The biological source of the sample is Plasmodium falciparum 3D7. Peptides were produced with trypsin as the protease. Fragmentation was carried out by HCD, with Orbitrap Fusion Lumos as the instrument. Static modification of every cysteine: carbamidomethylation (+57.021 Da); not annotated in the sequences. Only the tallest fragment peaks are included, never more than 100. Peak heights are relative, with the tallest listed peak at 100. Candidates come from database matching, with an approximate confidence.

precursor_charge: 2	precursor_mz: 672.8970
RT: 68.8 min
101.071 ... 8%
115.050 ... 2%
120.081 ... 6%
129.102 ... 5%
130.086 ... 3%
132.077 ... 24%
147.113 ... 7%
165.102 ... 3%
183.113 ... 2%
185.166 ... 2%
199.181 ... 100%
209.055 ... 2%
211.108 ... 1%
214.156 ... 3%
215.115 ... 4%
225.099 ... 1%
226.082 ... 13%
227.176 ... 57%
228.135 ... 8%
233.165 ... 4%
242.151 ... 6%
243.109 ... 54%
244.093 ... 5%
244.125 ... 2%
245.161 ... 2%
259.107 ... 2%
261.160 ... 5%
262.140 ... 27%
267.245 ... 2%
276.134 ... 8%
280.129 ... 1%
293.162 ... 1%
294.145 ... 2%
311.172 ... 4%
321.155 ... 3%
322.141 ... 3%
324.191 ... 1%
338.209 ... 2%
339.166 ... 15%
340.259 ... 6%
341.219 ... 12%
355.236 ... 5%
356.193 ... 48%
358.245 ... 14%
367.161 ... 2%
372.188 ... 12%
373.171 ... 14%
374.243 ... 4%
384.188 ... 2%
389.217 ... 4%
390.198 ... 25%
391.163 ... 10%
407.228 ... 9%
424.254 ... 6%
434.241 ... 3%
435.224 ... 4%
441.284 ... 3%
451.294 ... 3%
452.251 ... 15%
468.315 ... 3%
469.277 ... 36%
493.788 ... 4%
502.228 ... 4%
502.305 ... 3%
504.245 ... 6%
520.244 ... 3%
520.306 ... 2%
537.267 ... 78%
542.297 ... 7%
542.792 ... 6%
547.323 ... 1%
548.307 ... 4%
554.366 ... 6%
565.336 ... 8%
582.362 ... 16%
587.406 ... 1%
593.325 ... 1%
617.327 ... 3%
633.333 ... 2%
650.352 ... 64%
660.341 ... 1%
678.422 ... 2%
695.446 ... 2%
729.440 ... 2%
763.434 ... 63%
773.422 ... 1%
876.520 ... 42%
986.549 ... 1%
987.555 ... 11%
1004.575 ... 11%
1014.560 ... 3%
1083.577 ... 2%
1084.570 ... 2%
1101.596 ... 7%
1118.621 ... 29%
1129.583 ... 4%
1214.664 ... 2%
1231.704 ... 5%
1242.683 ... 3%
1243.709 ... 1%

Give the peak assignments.
147.113 y_1 +K, 262.140 y_2 +D, 390.198 y_3 +Q, 537.267 y_4 +F, 650.352 y_5 +I, 763.434 y_6 +I, 876.520 y_7 +L, 1004.575 y_8 +Q, 1118.621 y_9 +N, 1231.704 y_10 +L, 227.176 b_2 +LL, 341.219 b_3 +N, 469.277 b_4 +Q, 582.362 b_5 +L, 695.446 b_6 +I, 129.102 y_1-H2O, 130.086 y_1-NH3, 372.188 y_3-H2O, 373.171 y_3-NH3, 520.244 y_4-NH3, 987.555 y_8-NH3, 493.788 y_8-H2O++, 1101.596 y_9-NH3, 324.191 b_3-NH3, 452.251 b_4-NH3, 565.336 b_5-NH3, 678.422 b_6-NH3, 199.181 a_2, 441.284 a_4, 554.366 a_5, 214.156 internal QL-CO, 215.115 internal NQ-CO, 228.135 internal LN, 233.165 internal IF-CO, 242.151 internal QL, 243.109 internal NQ, 244.093 internal QD, 261.160 internal IF, 276.134 internal FQ, 340.259 internal LII, 355.236 internal QLI, 356.193 internal LNQ, 374.243 internal IIF, 389.217 internal IFQ, 391.163 internal FQD, 468.315 internal QLII, 502.305 internal IIFQ, 504.245 internal IFQD, 101.071 immonium Q, 120.081 immonium F

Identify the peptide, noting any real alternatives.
{"LLNQLIIFQDK": "99%"}

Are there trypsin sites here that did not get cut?
None.

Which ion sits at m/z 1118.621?
The ion y_9 accounts for m/z 1118.621: the last 9 residues (NQLIIFQDK), charge 1+.

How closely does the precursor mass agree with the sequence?
With a calculated m/z of 672.8979, the error comes to -1.4 ppm.